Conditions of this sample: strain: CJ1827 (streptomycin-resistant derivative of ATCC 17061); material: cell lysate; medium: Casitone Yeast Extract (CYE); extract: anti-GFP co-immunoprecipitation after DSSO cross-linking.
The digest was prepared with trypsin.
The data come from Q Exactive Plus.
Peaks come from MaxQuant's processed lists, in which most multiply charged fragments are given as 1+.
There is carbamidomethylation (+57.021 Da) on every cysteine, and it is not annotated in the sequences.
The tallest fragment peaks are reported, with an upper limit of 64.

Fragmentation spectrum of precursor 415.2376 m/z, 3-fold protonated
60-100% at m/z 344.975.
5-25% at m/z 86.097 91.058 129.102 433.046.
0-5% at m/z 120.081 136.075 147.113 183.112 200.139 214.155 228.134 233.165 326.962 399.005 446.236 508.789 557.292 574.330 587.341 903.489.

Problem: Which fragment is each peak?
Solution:
86.10	imm. L/I
200.14	a2+
228.13	b2+
446.24	y4+
508.79	y9++
557.29	b5+
574.33	y5+
903.49	y8+

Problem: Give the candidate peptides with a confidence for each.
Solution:
  LNISEIKPSSR: secure

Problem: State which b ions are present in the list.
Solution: b2 and b5.

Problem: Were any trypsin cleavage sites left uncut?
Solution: None were missed.